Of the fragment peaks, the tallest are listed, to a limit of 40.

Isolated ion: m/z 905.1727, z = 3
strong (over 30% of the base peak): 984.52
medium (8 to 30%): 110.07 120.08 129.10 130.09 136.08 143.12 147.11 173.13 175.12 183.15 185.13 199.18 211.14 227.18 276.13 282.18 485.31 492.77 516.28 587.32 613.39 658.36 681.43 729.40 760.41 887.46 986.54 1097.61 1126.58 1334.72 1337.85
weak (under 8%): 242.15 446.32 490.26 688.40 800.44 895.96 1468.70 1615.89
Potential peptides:
1. AFGLSVPNVHGALAPLAIPSAAAAAAAAGR via the M+1 peak, good
Formula: C122H198N36O34
Theoretical neutral mass: 2711.4871 Da
Bonds covered: 11 of 29
Order taken from the database: A1-G3, L4-A14, P15-A17, A25-G29
Peak annotations: 175.12 is y1, 516.28 is y6, 587.32 is y7, 658.36 is y8, 729.40 is y9, 800.44 is y10, 887.46 is y11, 984.52 is y12, 492.77 is y12^2+, 1097.61 is y13, 276.13 is b3, 1334.72 is b14, 1615.89 is b17, 183.15 is int(PL-CO), 185.13 is int(AL), 211.14 is int(PL), 242.15 is int(GAL), 282.18 is int(LAP), 110.07 is imm H, 120.08 is imm F

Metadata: The sample was sourced from Homo sapiens. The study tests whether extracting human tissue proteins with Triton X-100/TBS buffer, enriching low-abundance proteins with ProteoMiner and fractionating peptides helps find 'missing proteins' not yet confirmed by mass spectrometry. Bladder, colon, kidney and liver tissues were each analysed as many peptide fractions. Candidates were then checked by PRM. Conditions of this sample: material: liver tissue; method: LC-MS/MS, Q Exactive HF. The fragments were produced by HCD.